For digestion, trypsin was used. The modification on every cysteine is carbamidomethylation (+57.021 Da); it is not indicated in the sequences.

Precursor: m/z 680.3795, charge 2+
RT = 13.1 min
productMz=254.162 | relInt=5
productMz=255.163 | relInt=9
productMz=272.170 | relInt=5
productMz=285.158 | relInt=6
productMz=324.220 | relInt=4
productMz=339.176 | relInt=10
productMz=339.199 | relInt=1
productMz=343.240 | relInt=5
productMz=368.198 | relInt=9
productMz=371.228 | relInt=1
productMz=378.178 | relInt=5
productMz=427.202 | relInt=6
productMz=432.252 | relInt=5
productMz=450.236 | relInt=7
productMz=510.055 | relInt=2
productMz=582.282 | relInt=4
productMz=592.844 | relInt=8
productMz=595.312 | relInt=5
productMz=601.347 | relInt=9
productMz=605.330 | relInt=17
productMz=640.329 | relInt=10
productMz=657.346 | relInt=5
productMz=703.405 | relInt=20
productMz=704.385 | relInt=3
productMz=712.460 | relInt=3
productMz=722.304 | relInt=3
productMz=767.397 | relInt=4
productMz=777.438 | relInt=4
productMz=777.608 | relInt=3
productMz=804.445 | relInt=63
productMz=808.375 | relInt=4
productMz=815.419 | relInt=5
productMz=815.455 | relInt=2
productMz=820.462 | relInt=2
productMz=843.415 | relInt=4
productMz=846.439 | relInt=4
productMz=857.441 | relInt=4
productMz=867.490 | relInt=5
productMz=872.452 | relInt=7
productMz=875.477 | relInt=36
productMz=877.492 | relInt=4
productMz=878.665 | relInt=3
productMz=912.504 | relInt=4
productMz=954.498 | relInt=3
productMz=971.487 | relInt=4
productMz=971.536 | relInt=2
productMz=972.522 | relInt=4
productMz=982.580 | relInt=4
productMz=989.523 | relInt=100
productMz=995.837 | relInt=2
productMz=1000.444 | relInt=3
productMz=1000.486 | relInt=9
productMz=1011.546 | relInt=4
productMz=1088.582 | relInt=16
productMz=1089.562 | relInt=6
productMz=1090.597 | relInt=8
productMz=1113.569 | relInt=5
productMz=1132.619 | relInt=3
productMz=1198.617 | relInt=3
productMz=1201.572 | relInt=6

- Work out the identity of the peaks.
  432.252  y4
703.405  y7 +VTA
804.445  y8 +T
875.477  y9 +A
989.523  y10 +N
1088.582  y11 +V
601.347  y12++ +L
371.228  b4
657.346  b7 +NAT
640.329  b7-NH3

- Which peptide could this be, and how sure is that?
  GTLVNATVTAVDAK (confidence 0.99)

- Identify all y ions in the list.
  y4, y7, y8, y9, y10, y11 and y12.

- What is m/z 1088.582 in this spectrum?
  m/z 1088.582 represents y11, namely the last 11 residues (VNATVTAVDAK), charge 1+.

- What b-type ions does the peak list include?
  b4 and b7.

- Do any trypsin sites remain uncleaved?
  There are none.